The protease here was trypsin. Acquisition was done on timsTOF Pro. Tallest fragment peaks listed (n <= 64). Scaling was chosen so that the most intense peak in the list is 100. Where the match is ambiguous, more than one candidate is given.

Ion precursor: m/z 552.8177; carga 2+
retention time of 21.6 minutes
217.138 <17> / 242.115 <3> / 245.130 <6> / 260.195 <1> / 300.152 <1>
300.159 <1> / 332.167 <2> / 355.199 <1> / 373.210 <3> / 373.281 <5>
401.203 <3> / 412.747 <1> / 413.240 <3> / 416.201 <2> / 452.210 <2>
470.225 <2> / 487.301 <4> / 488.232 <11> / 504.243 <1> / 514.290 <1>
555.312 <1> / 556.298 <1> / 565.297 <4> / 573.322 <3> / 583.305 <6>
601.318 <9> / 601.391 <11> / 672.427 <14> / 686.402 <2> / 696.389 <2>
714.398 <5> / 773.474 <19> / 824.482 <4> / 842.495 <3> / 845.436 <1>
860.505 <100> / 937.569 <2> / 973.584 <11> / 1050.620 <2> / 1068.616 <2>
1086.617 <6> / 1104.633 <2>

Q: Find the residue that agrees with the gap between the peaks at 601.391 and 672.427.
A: The spacing comes out at 71.036. That corresponds to alanine (A), residue mass 71.037.

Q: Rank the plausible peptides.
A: MISTALDLLK (99%)

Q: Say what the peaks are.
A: 260.195 y2, 373.281 y3, 601.391 y5, 672.427 y6, 773.474 y7, 860.505 y8, 973.584 y9, 487.301 y9^2+, 245.130 b2, 332.167 b3, 504.243 b5, 845.436 b8, 842.495 y8-18, 217.138 a2, 1104.633 p, 300.152 internal-ALD, 401.203 internal-TALD, 413.240 internal-ALDL